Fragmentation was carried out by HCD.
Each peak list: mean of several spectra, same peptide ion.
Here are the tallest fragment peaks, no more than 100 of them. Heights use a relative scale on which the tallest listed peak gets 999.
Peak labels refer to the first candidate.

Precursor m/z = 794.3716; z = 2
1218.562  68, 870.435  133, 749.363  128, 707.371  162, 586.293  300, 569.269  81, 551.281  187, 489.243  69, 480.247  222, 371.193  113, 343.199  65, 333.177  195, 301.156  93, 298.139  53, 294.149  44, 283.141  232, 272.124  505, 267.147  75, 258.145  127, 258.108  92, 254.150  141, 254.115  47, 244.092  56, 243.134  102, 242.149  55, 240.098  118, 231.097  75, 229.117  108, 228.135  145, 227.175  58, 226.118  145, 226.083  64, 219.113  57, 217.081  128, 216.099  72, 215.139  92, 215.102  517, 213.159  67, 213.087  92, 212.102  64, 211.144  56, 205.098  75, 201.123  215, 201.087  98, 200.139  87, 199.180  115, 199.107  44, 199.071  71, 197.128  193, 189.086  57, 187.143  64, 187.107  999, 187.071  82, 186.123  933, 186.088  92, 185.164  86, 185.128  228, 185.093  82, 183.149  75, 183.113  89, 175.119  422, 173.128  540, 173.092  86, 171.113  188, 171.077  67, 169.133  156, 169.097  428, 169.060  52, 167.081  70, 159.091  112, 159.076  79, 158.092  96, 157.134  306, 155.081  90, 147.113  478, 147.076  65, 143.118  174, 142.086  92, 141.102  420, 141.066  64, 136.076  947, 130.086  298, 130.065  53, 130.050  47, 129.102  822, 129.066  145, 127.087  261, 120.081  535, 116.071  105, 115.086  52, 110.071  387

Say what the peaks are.
y1 +K	147.113
y3 +GE	333.177
y4 +F	480.247
y5 +A	551.281
y7 +GV	707.371
y8 +Y	870.435
b2 +DV	215.102
b3 +G	272.124
b4 +V	371.193
y1-H2O	129.102
y1-NH3	130.086
y2-H2O	258.145
b3-H2O	254.115
a2	187.107
a4	343.199
int(GVA)	228.135
immonium F	120.081
immonium Y	136.076

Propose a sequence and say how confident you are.
DVGVDTMYGVAFGEK
Match probability: 99%

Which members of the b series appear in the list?
b2, b3 and b4.